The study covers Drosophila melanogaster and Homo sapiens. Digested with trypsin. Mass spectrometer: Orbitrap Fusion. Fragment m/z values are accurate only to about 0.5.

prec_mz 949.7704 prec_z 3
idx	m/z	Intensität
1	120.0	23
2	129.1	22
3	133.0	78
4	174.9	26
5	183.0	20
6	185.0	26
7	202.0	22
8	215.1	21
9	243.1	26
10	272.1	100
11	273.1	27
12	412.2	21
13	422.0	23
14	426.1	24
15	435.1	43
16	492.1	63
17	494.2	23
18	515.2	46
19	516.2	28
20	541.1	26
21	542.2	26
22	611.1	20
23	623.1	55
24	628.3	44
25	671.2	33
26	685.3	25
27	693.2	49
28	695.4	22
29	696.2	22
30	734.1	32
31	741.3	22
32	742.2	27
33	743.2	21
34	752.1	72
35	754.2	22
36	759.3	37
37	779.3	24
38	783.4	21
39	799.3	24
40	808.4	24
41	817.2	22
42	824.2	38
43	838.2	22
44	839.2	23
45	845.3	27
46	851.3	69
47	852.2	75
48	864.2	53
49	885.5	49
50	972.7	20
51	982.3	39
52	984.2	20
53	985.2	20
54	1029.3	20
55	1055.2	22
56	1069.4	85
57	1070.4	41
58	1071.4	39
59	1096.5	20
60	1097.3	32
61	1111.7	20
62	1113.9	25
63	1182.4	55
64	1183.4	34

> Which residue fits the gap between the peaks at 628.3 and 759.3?
Subtraction gives 131.0, which matches the residue mass of methionine (M) (131.0).

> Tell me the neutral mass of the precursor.
2846.289 Da, from (m/z − 1.00728) × 3.

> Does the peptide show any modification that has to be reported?
No modification to report.

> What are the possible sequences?
AESNLLMGDEYNQTVLSMVEMGYPR
Match confidence: secure, 99%

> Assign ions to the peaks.
174.9: y1 | 183.0: b2-H2O | 272.1: y2 | 426.1: y7(2+) | 435.1: y3 | 492.1: y4 | 515.2: b5 | 623.1: y5 | 628.3: b6 | 741.3: b7-H2O | 742.2: b7-NH3 | 752.1: y6 | 759.3: b7 | 799.3: b8-NH3 | 824.2: b15-H2O(2+) | 851.3: y7 | 982.3: y8 | 1069.4: y9 | 1070.4: y9 iso1 | 1182.4: y10 | 1183.4: y10 iso1

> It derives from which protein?
UV excision repair protein RAD23 (Rad23, Q9XZE0, Drosophila melanogaster), residues 149 to 173.

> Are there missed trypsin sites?
No.

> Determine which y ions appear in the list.
y1, y2, y3, y4, y5, y6, y7, y8, y9 and y10.

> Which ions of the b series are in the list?
b5, b6 and b7.